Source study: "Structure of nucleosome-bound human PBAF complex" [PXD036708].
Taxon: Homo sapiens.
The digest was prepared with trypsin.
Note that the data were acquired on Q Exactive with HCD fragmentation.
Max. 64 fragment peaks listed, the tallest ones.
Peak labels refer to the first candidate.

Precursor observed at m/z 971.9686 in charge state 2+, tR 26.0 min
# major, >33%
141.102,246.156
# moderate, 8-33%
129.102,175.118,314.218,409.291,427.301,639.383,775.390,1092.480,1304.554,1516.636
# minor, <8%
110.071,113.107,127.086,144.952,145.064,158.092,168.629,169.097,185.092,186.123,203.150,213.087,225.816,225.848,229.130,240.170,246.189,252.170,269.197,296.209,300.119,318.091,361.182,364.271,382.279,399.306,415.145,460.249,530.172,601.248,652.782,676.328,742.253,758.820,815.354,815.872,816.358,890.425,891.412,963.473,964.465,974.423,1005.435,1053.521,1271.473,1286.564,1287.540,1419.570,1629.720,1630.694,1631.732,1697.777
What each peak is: y1 at 175.118 | y2 at 246.156 | y3 at 361.182 | y4 at 460.249 | y6 at 676.328 | y7 at 775.390 | y8 at 890.425 | y9 at 1005.435 | y10 at 1092.480 | y12 at 1304.554 | y12²⁺ at 652.782 | y13 at 1419.570 | y14 at 1516.636 | y14²⁺ at 758.820 | y15 at 1629.720 | y15²⁺ at 815.354 | b2 at 314.218 | b3 at 427.301 | b5 at 639.383 | b9 at 1053.521 | b15 at 1697.777 | y1-NH3 at 158.092 | y2-NH3 at 229.130 | y12-NH3 at 1287.540 | b2-H2O at 296.209 | b3-H2O at 409.291 | a3 at 399.306 | internal-PD-CO at 185.092 | internal-PD at 213.087 | internal-PDS at 300.119 | internal-DSD at 318.091 | internal-DPDS at 415.145 | internal-PDSDD at 530.172
Interpretation: K[+57.0215]KIPDPDSDDVSEVDAR (uncertain); [+57.0215]-KKIPDPDSDDVSEVDAR (outside chance); KK[+57.0215]IPDPDSDDVSEVDAR (outside chance)
Protein's organism: Homo sapiens
Precursor neutral mass: 1941.923 Da